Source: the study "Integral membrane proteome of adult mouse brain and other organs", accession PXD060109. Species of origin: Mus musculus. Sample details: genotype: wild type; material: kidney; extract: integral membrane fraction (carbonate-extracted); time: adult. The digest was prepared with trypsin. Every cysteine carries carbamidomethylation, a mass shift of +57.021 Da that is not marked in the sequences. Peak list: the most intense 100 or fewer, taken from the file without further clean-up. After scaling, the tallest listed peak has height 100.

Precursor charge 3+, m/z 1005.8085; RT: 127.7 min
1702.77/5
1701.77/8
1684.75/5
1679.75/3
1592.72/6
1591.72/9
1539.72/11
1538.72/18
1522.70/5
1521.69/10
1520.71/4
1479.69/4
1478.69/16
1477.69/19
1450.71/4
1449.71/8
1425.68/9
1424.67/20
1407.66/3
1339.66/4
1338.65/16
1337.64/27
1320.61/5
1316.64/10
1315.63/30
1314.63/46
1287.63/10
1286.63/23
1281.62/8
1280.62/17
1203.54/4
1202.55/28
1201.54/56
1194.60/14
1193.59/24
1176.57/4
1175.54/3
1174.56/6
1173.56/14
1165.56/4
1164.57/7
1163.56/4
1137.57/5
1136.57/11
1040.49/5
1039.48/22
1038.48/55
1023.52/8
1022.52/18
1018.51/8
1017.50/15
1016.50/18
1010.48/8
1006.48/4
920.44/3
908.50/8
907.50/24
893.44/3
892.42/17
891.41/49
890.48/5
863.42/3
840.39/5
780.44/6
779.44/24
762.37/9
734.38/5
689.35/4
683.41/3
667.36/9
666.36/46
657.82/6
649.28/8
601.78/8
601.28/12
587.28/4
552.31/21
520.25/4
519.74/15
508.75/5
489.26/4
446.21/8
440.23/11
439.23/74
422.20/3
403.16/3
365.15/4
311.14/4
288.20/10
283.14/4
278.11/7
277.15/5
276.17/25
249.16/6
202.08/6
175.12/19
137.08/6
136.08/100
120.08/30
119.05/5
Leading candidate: RGFQCLEFYLYNSGSGNDQLNIYTR (confidence 99%)
Mods: only the fixed ones; Molecular formula: C133H195N37O42S; Share of listed intensity explained: 90%; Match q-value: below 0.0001; Protein's organism: Mus musculus; Precursor neutral mass: 3014.404 Da; Order not fixed by the main ion series: R1-Q4
Ions assigned: 120.08 (imm(F)); 136.08 (imm(Y)); 137.08 (imm(Y) M+1); 175.12 (y1); 202.08 (internal NS); 249.16 (internal YL-CO); 276.17 (y2); 277.15 (internal YL); 278.11 (internal YN); 283.14 (internal FY-CO); 311.14 (internal FY); 365.15 (internal YNS); 403.16 (internal CLE); 422.20 (y3-NH3); 439.23 (y3); 440.23 (y3 M+1); 446.21 (b7++); 489.26 (b4); 519.74 (b8++); 520.25 (b8++ M+1); 552.31 (y4); 601.28 (b9++); 649.28 (b5); 657.82 (b10++); 666.36 (y5); 667.36 (y5 M+1); 734.38 (a6); 762.37 (b6); 779.44 (y6); 780.44 (y6 M+1); 863.42 (a7); 890.48 (y7-NH3); 891.41 (b7); 892.42 (b7 M+1); 907.50 (y7); 908.50 (y7 M+1); 1010.48 (a8); 1022.52 (y8); 1023.52 (y8 M+1); 1038.48 (b8); 1039.48 (b8 M+1); 1040.49 (b8 M+2); 1136.57 (y9); 1137.57 (y9 M+1); 1173.56 (a9); 1174.56 (a9 M+1); 1176.57 (y10-NH3); 1193.59 (y10); 1194.60 (y10 M+1); 1201.54 (b9); 1202.55 (b9 M+1); 1203.54 (b9 M+2); 1280.62 (y11); 1281.62 (y11 M+1); 1286.63 (a10); 1314.63 (b10); 1315.63 (b10 M+1); 1316.64 (b10 M+2); 1320.61 (y12-NH3); 1337.64 (y12); 1338.65 (y12 M+1); 1407.66 (y13-NH3); 1424.67 (y13); 1425.68 (y13 M+1); 1449.71 (a11); 1450.71 (a11 M+1); 1477.69 (b11); 1478.69 (b11 M+1); 1479.69 (b11 M+2); 1520.71 (y14-H2O); 1521.69 (y14-NH3); 1522.70 (y14-NH3 M+1); 1538.72 (y14); 1539.72 (y14 M+1); 1591.72 (b12); 1592.72 (b12 M+1); 1684.75 (y15-NH3); 1701.77 (y15); 1702.77 (y15 M+1)